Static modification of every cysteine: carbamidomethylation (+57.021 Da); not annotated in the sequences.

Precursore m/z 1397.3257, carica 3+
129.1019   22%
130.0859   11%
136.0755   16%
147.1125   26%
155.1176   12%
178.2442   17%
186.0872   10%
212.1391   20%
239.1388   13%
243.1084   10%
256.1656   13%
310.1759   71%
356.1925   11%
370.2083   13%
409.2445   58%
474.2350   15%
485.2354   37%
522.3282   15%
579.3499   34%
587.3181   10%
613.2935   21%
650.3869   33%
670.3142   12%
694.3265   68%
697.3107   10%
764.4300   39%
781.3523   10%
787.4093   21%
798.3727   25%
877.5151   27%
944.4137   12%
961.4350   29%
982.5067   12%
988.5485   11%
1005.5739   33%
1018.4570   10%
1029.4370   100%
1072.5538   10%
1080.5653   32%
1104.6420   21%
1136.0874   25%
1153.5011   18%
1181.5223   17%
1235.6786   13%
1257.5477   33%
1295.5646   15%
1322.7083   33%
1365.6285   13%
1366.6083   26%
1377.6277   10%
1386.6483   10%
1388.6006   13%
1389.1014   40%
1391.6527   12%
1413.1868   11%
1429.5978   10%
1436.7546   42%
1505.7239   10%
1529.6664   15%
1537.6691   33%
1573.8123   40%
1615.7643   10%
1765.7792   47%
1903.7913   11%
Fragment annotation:
ion	m/z
y1	147.1125
y2	310.1759
y3	409.2445
y4	522.3282
y5	579.3499
y6	650.3869
y7	764.4300
y8	877.5151
y9	1005.5739
y10	1104.6420
y11	1235.6786
y12	1322.7083
y13	1436.7546
y14	1573.8123
y14++	787.4093
y17++	982.5067
y19++	1080.5653
b2	256.1656
b3	370.2083
b4	485.2354
b6	613.2935
b7	670.3142
b8	798.3727
b9	961.4350
b10	1018.4570
b11	1181.5223
b12	1295.5646
b13	1366.6083
b14	1529.6664
y1-H2O	129.1019
y1-NH3	130.0859
y9-NH3	988.5485
y20-NH3++	1136.0874
b2-NH3	239.1388
b8-NH3	781.3523
b9-NH3	944.4137
precursor-NH3+++	1391.6527
internal GQ	186.0872
internal NAG	243.1084
internal QLN	356.1925
internal PVYN	474.2350
internal PVYNI	587.3181
imm. Y	136.0755
Putative IDs:
1. [Delta:H(2)C(2)]-TKNDGAGQYGYNAYSNGDQPVYNIHNSMVQLNAGIVYK: 75%
2. another sequence or form: 25%
Neutral mass: 4188.955 Da

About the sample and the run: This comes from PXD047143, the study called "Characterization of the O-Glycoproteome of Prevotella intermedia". Derived from Prevotella intermedia ATCC 25611 = DSM 20706. Sample conditions: strain: ATCC 25611. The protease used was trypsin. Mass spectrometer: Orbitrap Fusion Lumos.